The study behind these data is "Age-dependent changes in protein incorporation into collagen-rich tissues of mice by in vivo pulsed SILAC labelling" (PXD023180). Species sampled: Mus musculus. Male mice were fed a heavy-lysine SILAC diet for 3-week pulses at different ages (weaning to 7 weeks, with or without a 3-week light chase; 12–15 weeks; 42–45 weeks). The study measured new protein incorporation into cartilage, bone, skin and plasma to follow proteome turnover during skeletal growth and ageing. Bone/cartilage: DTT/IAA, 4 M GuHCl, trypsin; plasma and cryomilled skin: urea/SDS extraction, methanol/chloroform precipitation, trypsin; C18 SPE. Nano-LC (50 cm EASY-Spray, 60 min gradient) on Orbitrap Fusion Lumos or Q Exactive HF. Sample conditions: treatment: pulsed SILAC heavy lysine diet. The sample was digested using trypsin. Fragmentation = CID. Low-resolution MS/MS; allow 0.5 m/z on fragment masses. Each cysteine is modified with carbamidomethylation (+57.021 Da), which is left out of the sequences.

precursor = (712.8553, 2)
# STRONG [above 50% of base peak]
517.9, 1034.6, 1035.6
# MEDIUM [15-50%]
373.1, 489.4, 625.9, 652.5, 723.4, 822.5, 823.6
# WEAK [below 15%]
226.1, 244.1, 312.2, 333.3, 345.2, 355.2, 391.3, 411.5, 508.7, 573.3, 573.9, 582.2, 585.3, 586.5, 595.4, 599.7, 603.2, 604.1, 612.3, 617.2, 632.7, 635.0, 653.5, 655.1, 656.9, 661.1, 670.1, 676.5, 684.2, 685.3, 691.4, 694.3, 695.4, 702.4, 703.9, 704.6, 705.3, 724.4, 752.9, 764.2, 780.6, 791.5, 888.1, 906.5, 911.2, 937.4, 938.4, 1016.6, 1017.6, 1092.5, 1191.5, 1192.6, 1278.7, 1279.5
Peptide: SSSEPDVAYRVSK
Certainty: 99%
Alternative assignments: none close
PTMs: none | Intensity explained: 70% | Bonds covered: 9 of 12 | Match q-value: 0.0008 | Order taken from the database: S3-E4, P5-D6
Marked peaks: 244.1 -> b3-H2O, 333.3 -> y3, 373.1 -> b4-H2O, 391.3 -> b4, 489.4 -> y4, 517.9 -> y9(2+), 585.3 -> b6-H2O, 603.2 -> b6, 625.9 -> y11(2+), 652.5 -> y5, 653.5 -> y5 isotope, 684.2 -> b7-H2O, 702.4 -> b7, 703.9 -> prec-H2O(2+), 705.3 -> y6-H2O, 723.4 -> y6, 724.4 -> y6 isotope, 822.5 -> y7, 823.6 -> y7 isotope, 1016.6 -> y9-H2O, 1034.6 -> y9, 1035.6 -> y9 isotope, 1092.5 -> b10, 1191.5 -> b11, 1192.6 -> b11 isotope, 1278.7 -> b12, 1279.5 -> b12 isotope